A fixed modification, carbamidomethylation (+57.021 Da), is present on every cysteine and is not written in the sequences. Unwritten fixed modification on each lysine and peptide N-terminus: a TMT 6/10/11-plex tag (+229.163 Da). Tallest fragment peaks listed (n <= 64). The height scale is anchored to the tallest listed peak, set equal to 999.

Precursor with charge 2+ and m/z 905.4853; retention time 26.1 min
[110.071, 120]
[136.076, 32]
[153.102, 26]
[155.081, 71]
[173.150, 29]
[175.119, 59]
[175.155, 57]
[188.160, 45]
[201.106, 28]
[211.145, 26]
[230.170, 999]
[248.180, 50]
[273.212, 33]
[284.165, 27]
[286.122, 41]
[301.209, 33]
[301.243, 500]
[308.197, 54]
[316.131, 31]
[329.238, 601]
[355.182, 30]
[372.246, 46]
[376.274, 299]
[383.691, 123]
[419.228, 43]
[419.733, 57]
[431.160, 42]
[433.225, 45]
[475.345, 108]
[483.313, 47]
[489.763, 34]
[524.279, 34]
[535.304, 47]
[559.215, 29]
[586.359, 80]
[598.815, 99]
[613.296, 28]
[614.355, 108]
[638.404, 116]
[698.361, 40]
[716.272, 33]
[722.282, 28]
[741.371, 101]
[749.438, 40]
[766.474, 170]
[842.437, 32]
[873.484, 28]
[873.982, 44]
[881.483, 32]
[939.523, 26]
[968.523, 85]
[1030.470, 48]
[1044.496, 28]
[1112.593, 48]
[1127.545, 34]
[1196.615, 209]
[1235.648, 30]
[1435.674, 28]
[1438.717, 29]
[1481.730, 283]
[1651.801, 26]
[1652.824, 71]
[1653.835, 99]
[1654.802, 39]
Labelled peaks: imm(Y) 136.076, internal PG 155.081, intact tag 230.170, internal PGM 286.122, a1+ 301.243, internal PMS 316.131, b1+ 329.238, y1+ 376.274, internal PMSD 431.160, y2+ 475.345, b3+ 483.313, internal PMSDQ 559.215, a4+ 586.359, y8++ 598.815, b4+ 614.355, y3+ 638.404, internal PMSDQY 722.282, y11++ 741.371, y4-NH3+ 749.438, y4+ 766.474, b6+ 842.437, y5+ 881.483, y6+ 968.523, b8+ 1044.496, y8+ 1196.615, y11+ 1481.730
Suggested sequence: VPGMPMSDQYVK
Confidence in the match: very strong, 99%
Other possibilities: none
Modified residues: only the fixed ones; Molecular formula: C75[13C]8H134N16[15N]2O22S2; Precursor mass error: -0.6 ppm; Intensity explained: 71%; Bonds covered: 9 of 11; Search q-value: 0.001; Protein match: AP-3 complex subunit delta-1 (AP3D1, A0A8V1AAZ3); Location: 715-726; Observed mass: 1808.956 Da

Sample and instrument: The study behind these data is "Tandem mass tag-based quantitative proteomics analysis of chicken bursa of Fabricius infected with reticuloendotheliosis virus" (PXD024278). Taxon: Gallus gallus. Enzymatic digestion was performed using trypsin. The instrument was Q Exactive Plus, and the fragmentation method was HCD.